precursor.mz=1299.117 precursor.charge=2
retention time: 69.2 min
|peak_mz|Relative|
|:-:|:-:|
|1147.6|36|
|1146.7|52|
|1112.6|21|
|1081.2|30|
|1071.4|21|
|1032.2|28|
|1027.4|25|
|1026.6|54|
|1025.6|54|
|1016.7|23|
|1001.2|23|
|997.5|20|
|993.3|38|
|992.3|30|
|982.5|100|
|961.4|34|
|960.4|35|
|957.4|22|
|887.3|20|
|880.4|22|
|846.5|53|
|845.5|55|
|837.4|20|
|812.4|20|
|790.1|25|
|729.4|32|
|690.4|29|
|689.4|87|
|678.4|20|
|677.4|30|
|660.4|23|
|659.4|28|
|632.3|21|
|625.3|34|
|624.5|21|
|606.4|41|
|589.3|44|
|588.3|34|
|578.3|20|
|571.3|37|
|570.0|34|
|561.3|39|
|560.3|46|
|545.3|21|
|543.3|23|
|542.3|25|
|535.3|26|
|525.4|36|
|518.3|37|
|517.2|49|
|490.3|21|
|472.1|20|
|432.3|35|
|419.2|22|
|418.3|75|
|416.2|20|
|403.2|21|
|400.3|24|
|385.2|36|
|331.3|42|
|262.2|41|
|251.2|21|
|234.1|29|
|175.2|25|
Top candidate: NFSSVAASSGNTTLNGEDGVEQTAIK - probable, 90%
Chemical formula: C107H173N31O44 | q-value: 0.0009 | From protein: Zinc finger MIZ domain-containing protein 1 (ZMIZ1, Q9ULJ6) | Position in protein: 712-737 | Protein's organism: Homo sapiens | Stretches of unproven order: N1-F2, S3-V5, S8-N15, G16-E17, G19-V20, A24-K26
Fragment assignments: 689.4 y6, 418.3 b4-H2O, 845.5 y8, 1146.7 y11, 517.2 b5-H2O, 560.3 y5, 589.3 b6-NH3, 331.3 y3, 606.4 b6, 262.2 b2, 1147.6 y11 M+1, 432.3 y4, 960.4 y9, 588.3 b6-H2O, 677.4 b7, 690.4 y6 M+1, 234.1 a2, 1032.2 y21^2, 659.4 b7-H2O, 535.3 b5, 880.4 a10, 578.3 a6

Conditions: Protease used: trypsin. For these measurements the instrument was Orbitrap Fusion and fragmentation was done by HCD. Fragments were measured at unit resolution, so match them within 0.5 m/z.